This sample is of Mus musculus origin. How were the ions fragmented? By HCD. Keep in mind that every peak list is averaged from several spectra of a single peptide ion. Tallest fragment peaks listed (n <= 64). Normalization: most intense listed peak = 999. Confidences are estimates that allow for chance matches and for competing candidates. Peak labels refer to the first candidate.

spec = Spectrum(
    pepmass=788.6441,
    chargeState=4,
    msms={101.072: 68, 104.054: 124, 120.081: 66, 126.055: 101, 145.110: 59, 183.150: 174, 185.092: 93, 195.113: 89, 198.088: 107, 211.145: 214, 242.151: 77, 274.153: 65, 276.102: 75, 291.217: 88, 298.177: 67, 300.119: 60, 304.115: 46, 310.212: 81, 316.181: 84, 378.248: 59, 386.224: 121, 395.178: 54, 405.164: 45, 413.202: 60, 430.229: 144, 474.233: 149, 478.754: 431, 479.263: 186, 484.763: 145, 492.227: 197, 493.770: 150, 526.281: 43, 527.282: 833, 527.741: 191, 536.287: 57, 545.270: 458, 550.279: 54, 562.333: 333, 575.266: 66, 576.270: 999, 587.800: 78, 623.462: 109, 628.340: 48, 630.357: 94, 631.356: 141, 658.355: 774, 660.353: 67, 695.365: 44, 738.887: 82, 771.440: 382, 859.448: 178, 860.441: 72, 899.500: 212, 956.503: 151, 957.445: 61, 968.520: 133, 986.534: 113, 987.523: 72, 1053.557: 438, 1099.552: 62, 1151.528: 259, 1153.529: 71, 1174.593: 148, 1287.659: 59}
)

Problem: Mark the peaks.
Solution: immonium Q = 101.072, immonium M = 104.054, whole tag = 145.110, internal PI-CO = 183.150, internal SP = 185.092, internal PP = 195.113, internal PI = 211.145, internal LQ = 242.151, b1 = 274.153, internal SMG = 276.102, y1 = 291.217, internal SPI = 298.177, internal DSP = 300.119, internal TDS = 304.115, internal PIV = 310.212, y5-H3PO4^2+ = 316.181, y2 = 378.248, internal TTDS = 405.164, internal DSPI = 413.202, y7-H3PO4^2+ = 430.229, b3 = 474.233, y8-H3PO4^2+ = 478.754, y8-H3PO4^2+ isotope = 479.263, y9-H3PO4^2+ = 527.282, y8^2+ = 527.741, b4 = 545.270, y4 = 562.333, y9^2+ = 576.270, a5 = 630.357, y5-H3PO4 = 631.356, b5 = 658.355, b6 = 771.440, y7-H3PO4 = 859.448, y7-H3PO4 isotope = 860.441, b7 = 899.500, y8-H3PO4 = 956.503, b8-H2O = 968.520, b8 = 986.534, b8 isotope = 987.523, y9-H3PO4 = 1053.557, b9-H2O = 1099.552, y9 = 1151.528, b10 = 1174.593

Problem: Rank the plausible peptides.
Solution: [iTRAQ4plex]-EAEALLQSMGLTTDSPIVPPPMS[Phospho]PSSK[iTRAQ4plex] [0.99]

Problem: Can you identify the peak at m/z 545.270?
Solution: You are looking at b4 at m/z 545.270, which corresponds to the first 4 residues (EAEA), charge 1+.

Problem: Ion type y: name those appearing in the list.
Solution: y1, y2, y4, y8 and y9.

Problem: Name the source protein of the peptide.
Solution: Cytoplasmic dynein 1 intermediate chain 2 (Dync1i2, O88487), residues 59 to 85.